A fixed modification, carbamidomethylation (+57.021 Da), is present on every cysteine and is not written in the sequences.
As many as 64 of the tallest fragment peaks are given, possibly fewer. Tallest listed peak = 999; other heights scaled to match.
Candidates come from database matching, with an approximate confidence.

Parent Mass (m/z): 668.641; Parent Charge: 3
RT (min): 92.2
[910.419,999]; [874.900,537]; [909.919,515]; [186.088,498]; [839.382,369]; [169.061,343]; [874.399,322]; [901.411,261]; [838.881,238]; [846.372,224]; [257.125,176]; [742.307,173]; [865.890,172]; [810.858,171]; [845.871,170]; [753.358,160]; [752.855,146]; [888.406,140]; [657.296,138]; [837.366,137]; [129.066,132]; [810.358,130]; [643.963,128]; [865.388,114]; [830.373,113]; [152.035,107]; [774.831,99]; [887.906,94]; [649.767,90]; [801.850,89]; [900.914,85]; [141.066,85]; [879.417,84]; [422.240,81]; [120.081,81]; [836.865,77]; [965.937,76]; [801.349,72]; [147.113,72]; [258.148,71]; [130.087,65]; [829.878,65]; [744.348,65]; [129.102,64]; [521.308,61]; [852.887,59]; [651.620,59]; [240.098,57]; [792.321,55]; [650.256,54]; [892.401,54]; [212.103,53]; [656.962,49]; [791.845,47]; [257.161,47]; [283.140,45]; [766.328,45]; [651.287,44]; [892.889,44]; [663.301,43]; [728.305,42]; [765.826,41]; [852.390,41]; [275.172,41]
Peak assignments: y1 +K = 147.113, y2 +Q = 275.172, y3 +F = 422.240, y4 +V = 521.308, y13++ = 752.855, y15++ +GD = 838.881, y16++ +A = 874.399, y17++ +A = 909.919, b2 +GQ = 186.088, b3 +A = 257.125, y1-H2O = 129.102, y1-NH3 = 130.087, y2-H2O = 257.161, y2-NH3 = 258.148, y14-NH3++ = 801.850, y15-H2O++ = 829.878, y15-NH3++ = 830.373, y16-H2O++ = 865.388, y16-NH3++ = 865.890, y17-H2O++ = 900.914, y17-NH3++ = 901.411, b2-NH3 = 169.061, b3-NH3 = 240.098, int(AG) = 129.066, immonium F = 120.081, y13++ isotope = 753.358, y15++ isotope = 839.382, y16++ isotope = 874.900, y17++ isotope = 910.419
Proposed peptide: GQAAGDLMITESAAEVFQK, carrying a calcium ion in place of two protons (+37.947 Da) at an undetermined site, 90%
Protein: Copper amine oxidase-like protein (Moth_2343, Q2RG10)
Precursor neutral mass: 2002.901 Da

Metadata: The origin of the sample is Moorella thermoacetica ATCC 39073. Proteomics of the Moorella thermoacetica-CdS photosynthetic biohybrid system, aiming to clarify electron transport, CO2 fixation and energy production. Recorded for this sample: strain: ATCC 39073. Digested with trypsin. Instrument: Orbitrap Fusion Lumos, HCD.